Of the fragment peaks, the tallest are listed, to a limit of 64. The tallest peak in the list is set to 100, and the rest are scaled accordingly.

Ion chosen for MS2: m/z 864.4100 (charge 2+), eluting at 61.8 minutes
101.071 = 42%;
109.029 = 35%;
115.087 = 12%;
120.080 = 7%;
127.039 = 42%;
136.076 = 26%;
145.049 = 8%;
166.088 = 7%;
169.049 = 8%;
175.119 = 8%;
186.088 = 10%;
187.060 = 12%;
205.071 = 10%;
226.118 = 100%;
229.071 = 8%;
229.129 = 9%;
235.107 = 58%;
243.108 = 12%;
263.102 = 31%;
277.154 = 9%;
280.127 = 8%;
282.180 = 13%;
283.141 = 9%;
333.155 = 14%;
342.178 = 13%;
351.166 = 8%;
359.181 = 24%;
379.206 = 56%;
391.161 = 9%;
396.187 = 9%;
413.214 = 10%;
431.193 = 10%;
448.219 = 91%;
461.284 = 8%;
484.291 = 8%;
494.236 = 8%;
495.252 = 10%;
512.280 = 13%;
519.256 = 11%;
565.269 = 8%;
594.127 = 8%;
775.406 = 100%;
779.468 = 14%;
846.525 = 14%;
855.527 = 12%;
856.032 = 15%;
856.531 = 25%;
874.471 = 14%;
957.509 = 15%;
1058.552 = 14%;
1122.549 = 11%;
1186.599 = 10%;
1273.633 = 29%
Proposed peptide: DFQSGATM(+15.99)VPLADFGR (confidence 0.99)
Elemental formula: C75H114N20O25S
Theoretical neutral mass: 1726.7985 Da
Precursor error: +4.0 ppm
Intensity explained: 37%
Backbone bonds with an ion: 9 of 15
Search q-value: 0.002
Observed mass: 1726.805 Da
Termini: one end was not made by the enzyme
Order not fixed by the main ion series: D1-F2, S4-A6, T7-M8, P10-L11, F14-G15
Fragment assignments: immonium Q (101.071), immonium F (120.080), y1+ (175.119), a2+ (235.107), b2+ (263.102), int PLA (282.180), y3+ (379.206), b3+ (391.161), y4+ (494.236), y5+ (565.269), y7+ (775.406), y8+ (874.471), y9-CH4SO+ (957.509), y10-CH4SO+ (1058.552), y10+ (1122.549)

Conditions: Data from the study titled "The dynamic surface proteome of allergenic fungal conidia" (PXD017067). Digestion: trypsin. The instrument was Q Exactive.